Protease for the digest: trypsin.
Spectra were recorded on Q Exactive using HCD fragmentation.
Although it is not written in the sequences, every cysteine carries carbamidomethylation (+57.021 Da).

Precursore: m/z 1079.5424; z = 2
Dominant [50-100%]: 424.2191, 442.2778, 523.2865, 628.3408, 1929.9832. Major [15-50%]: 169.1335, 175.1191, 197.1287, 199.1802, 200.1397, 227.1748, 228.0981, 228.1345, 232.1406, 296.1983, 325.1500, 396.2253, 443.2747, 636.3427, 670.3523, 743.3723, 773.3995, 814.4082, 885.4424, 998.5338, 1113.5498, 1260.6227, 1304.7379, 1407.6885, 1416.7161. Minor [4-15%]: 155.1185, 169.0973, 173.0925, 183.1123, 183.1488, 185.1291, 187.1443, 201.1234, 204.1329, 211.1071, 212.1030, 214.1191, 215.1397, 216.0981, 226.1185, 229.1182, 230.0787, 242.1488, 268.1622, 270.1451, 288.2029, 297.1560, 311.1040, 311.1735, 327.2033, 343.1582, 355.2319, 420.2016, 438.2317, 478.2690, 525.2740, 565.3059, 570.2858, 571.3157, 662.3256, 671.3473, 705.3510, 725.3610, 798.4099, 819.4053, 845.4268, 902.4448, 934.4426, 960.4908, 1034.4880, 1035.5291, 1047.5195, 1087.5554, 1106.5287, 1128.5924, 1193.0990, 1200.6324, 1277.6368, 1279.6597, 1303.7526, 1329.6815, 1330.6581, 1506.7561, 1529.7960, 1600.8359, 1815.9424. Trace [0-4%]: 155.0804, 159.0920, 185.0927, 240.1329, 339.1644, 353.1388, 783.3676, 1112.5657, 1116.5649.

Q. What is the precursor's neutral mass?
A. Using (m/z − 1.00728) × 2, the mass is 2157.070 Da.

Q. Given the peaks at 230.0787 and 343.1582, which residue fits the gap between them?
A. Delta = 113.0795; match: leucine or isoleucine (L/I) (residue mass 113.0841).

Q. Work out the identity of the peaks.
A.
y1 +R 175.12
y2 +L 288.20
y4 +YN 565.31
y5 +A 636.34
y6 +H 773.40
y9 +SNL 1087.56
y10 +L 1200.63
y11 +E 1329.68
y12 +S 1416.72
y13 +L 1529.80
y14 +A 1600.84
y16 +SQ 1815.94
b2 +DN 230.08
b3 +L 343.16
b3-H2O 325.15

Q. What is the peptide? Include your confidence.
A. DNLSQALSELSNLHAYNLR
Probability correct: 99%
Lower-ranked matches: none found